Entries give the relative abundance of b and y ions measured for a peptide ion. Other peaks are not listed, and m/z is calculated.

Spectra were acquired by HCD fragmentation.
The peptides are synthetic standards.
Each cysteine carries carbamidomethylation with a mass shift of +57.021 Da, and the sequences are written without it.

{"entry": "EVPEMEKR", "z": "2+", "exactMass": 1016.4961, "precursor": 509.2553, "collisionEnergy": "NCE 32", "masses": [175.1190, 229.1183, 303.2139, 395.1998, 432.2565, 444.7340, 563.2970, 692.3396, 789.3923], "heights": [5, 5, 7, 100, 3, 1, 13, 10, 43], "label": ["y1", "b2", "y2", "y6++", "y3", "y7++", "y4", "y5", "y6"]}

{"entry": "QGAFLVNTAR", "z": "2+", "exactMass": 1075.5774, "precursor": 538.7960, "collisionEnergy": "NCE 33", "masses": [175.1190, 186.0873, 246.1561, 257.1244, 347.2037, 404.1928, 410.7374, 461.2467, 560.3151, 673.3992, 730.3882, 820.4676, 891.5047, 948.5261], "heights": [17, 16, 4, 22, 8, 4, 2, 55, 100, 64, 8, 42, 24, 15], "label": ["y1", "b2", "y2", "b3", "y3", "b4", "y7++", "y4", "y5", "y6", "b7", "y7", "y8", "y9"]}

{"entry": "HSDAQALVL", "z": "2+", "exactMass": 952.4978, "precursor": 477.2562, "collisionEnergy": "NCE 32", "masses": [132.1019, 225.0982, 231.1703, 270.1141, 305.6326, 340.1252, 411.1623, 539.2208, 610.2579, 723.3420, 822.4105], "heights": [12, 4, 16, 14, 13, 4, 7, 31, 100, 47, 4], "label": ["y1", "b2", "y2", "b5++", "b6++", "b3", "b4", "b5", "b6", "b7", "b8"]}

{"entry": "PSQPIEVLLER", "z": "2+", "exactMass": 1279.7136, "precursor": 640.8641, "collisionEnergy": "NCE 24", "masses": [175.1190, 185.0921, 304.1616, 313.1506, 410.2034, 417.2456, 484.7924, 523.2875, 530.3297, 548.8217, 592.3377, 629.3981, 652.3301, 751.3985, 758.4407, 864.4825, 871.5247, 968.5775, 1096.6361, 1183.6681], "heights": [3, 4, 3, 32, 1, 4, 7, 3, 7, 10, 1, 6, 2, 2, 7, 2, 4, 100, 5, 7], "label": ["y1", "b2", "y2", "b3", "b4", "y3", "y8++", "b5", "y4", "y9++", "y10++", "y5", "b6", "b7", "y6", "b8", "y7", "y8", "y9", "y10"]}

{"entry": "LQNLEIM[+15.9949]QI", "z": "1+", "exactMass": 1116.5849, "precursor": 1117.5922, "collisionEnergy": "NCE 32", "masses": [242.1499, 260.1605, 356.1928, 407.1959, 469.2769, 520.2800, 598.3195, 711.4036, 858.4390], "heights": [90, 33, 100, 53, 35, 17, 56, 8, 7], "label": ["b2", "y2", "b3", "y3", "b4", "y4", "b5", "b6", "b7"]}